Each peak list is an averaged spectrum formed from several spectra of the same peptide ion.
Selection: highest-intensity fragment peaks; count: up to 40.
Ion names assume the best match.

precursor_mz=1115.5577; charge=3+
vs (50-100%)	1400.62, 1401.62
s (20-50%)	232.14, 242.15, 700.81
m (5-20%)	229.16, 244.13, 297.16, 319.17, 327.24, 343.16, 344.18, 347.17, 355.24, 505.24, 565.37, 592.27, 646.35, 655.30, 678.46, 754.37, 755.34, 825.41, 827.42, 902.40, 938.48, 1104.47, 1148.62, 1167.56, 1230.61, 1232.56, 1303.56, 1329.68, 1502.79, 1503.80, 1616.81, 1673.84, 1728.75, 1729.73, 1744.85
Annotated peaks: {"232.14": "y2", "347.17": "y3", "505.24": "y5", "592.27": "y6", "755.34": "y7", "902.40": "y8", "1104.47": "y10", "1303.56": "y12", "1400.62": "y13", "700.81": "y13²⁺", "1728.75": "y16", "242.15": "b3", "355.24": "b4", "565.37": "b6", "678.46": "b7", "327.24": "a4", "297.16": "internal PAQ", "343.16": "internal IND", "1401.62": "y13+i", "1729.73": "y16+i"}
Best match: GIALPILPWWN[+0.9840]AVAINDVPAQSDFYSSAN[+0.9840]GR
ID confidence: 0.60
Other contenders: GIALPILPWWNAVAIN[+0.9840]DVPAQSDFYSSAN[+0.9840]GR (confidence 0.35)
From protein: Uncharacterized chaperone protein YegD (yegD, P36928)
Residues: 277-307
Organism: Escherichia coli

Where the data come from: Species sampled: Escherichia coli. Fragmented using HCD.